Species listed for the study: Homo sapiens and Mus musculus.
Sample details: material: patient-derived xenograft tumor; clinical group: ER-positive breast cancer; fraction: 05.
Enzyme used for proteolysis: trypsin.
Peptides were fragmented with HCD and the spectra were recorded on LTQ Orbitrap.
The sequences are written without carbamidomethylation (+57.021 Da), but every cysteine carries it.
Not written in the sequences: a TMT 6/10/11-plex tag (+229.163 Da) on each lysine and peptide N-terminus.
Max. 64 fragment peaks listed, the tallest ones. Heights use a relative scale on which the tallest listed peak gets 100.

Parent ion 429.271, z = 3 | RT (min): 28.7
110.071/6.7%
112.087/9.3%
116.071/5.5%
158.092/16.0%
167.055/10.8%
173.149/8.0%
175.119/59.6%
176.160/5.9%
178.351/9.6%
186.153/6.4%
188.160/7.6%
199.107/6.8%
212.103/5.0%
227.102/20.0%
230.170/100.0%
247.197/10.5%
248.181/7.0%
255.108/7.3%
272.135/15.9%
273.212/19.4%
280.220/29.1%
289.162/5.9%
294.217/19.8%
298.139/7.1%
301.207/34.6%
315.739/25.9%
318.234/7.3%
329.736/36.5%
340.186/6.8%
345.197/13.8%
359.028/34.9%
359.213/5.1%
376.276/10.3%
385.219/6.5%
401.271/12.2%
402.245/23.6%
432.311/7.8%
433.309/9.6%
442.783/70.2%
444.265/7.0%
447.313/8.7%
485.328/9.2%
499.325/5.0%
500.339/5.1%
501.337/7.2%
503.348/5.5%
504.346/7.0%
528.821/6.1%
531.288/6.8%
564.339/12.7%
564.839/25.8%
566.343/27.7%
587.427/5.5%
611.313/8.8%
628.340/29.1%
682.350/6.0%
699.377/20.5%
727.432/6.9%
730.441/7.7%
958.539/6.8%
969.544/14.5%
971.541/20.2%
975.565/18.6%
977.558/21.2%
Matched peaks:
- imm(R-NH3), 112.087
- y1-NH3, 158.092
- y1, 175.119
- intact tag, 230.170
- y2-NH3, 272.135
- y2, 289.162
- b1(2+), 294.217
- internal APE, 298.139
- b2(2+), 329.736
- internal PEI, 340.186
- y3-NH3, 385.219
- y3, 402.245
- b4(2+), 442.783
- b5(2+), 499.325
- y4, 531.288
- b1, 587.427
- y5-NH3, 611.313
- y5, 628.340
- y6-NH3, 682.350
- y6, 699.377
Suggested sequence: KAPEINR (prob. 0.99)
Theoretical neutral mass: 1284.7920 Da
Share of listed intensity explained: 46%
Neutral mass: 1284.791 Da
Residues the ladder does not order: none